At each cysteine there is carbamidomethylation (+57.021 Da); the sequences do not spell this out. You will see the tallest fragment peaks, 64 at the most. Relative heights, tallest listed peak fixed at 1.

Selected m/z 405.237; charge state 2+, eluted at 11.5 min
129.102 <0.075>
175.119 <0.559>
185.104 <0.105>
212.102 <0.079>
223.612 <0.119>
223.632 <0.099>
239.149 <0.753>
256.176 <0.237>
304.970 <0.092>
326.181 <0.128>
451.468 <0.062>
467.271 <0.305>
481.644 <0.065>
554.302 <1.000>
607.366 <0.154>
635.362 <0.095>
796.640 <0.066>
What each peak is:
y5: 554.302
b2-NH3: 239.149
y1: 175.119
b4: 467.271
b2: 256.176
a6: 607.366
y3-NH3: 326.181
b6: 635.362
internal PN: 212.102
Top candidate: VRPNPAR (85%)
Species: Mus musculus
Measured neutral mass: 808.459 Da
Order not shown by the fragments: V1-R2, P3-N4, P5-A6

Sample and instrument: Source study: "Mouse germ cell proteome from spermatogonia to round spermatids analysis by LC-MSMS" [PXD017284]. The sample material stems from Mus musculus. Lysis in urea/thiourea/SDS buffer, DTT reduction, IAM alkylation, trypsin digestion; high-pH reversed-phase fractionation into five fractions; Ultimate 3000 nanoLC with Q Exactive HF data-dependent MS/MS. The sample: material: male germ cells; fraction: fraction 5. Protease: trypsin. MS2 spectra: HCD, acquired on Q Exactive HF.